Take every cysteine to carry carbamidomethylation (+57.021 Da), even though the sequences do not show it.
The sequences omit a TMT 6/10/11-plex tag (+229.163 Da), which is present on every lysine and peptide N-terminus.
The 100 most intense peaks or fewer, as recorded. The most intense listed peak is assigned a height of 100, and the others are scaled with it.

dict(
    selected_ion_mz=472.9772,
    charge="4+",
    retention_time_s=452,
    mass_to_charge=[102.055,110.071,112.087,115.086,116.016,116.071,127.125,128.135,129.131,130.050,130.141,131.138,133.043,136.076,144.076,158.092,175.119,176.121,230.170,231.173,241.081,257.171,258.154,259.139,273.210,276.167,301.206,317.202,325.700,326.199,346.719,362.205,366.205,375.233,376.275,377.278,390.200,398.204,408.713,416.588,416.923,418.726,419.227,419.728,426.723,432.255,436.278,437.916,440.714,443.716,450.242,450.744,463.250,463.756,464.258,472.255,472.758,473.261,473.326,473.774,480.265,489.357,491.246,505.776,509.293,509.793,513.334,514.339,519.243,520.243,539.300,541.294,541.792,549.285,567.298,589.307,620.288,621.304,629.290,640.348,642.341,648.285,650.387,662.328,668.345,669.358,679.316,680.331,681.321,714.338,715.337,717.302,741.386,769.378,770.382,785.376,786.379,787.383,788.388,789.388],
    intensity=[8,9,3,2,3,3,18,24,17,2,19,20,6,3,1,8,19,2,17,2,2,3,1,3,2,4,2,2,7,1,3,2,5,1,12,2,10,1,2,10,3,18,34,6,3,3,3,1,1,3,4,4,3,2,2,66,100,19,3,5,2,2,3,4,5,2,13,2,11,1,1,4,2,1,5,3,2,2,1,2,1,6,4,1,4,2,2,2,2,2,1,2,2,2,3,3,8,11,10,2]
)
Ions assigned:
| m/z | ion |
|---|---|
| 376.275 | y1 +K |
| 513.334 | y2 +H |
| 257.171 | y2 2+ |
| 650.387 | y3 +H |
| 325.700 | y3 2+ |
| 375.233 | y4 2+ +V |
| 432.255 | y5 2+ +N |
| 505.776 | y6 2+ +M[Oxidation] |
| 541.294 | y7 2+ +A |
| 621.304 | y8 2+ +C |
| 390.200 | b1 +C |
| 519.243 | b2 +E |
| 648.285 | b3 +E |
| 473.774 | y6-CH4SO 2+ |
| 509.293 | y7-CH4SO 2+ |
| 589.307 | y8-CH4SO 2+ |
| 362.205 | a1 |
| 491.246 | a2 |
| 620.288 | a3 |
| 102.055 | imm E |
| 110.071 | imm H |
| 133.043 | imm C(cam) |
| 230.170 | whole tag |
| 127.125 | reporter |
| 128.135 | reporter |
| 129.131 | reporter |
| 130.141 | reporter |
| 131.138 | reporter |
| 231.173 | whole tag isotope |
| 326.199 | y3 2+ isotope |
| 377.278 | y1 isotope |
| 509.793 | y7-CH4SO 2+ isotope |
| 514.339 | y2 isotope |
| 520.243 | b2 isotope |
| 541.792 | y7 2+ isotope |
Putative IDs:
1) CEECAM[Oxidation]NVHHK (99%)
Mods: oxidation on M6 | Molecular formula: C71[13C]8H127N21[15N]2O24S3 | Intensity explained: 37% | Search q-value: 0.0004 | Observed mass: 1887.880 Da | Residues whose order the peaks leave open: none

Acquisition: Sample source (organism): Gallus gallus. Sample details: strain: specific-pathogen-free chicken; material: bursa of Fabricius; fraction: 5. Proteolysis was carried out with trypsin. Instrument: Q Exactive Plus; fragmentation: HCD.